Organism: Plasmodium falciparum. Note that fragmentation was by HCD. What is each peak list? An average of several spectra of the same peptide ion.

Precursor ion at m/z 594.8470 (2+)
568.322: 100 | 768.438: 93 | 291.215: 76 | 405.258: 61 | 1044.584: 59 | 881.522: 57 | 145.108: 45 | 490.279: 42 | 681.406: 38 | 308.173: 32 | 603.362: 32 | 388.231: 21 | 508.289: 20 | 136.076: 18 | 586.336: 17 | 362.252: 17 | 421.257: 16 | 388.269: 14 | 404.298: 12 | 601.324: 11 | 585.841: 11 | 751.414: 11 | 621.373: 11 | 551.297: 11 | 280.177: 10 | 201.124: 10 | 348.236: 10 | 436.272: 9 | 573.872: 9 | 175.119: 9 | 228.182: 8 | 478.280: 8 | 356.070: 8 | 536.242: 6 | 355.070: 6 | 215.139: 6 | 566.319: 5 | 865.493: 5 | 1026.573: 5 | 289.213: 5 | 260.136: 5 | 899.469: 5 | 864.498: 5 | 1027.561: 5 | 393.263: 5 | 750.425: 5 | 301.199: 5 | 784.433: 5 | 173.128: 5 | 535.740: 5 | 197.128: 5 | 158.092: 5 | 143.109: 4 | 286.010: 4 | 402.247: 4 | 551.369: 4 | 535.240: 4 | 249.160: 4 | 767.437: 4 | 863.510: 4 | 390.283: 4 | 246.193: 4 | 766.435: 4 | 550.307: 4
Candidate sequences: {"(+144.10)-YISLYNK(+144.10)": "99%"}
Mods: an iTRAQ 4-plex tag on the N-terminus and an iTRAQ 4-plex tag on K7; Formula: C51[13C]6H89N11[15N]2O14; Matched intensity: 73%; Stretches of unproven order: none
Explained peaks: 136.076: imm. Y; 145.108: tag ion; 173.128: int IS-CO; 201.124: int IS; 280.177: a1; 291.215: y1; 308.173: b1; 388.231: y2-NH3; 393.263: a2; 405.258: y2; 421.257: b2; 490.279: b3-H2O; 508.289: b3; 550.307: y3-H2O; 551.297: y3-NH3; 568.322: y3; 585.841: p-H2O++; 586.336: p-NH3++; 603.362: b4-H2O; 621.373: b4; 681.406: y4; 750.425: y5-H2O; 751.414: y5-NH3; 768.438: y5; 784.433: b5; 863.510: y6-H2O; 864.498: y6-NH3; 865.493: y6-NH3 isotope; 881.522: y6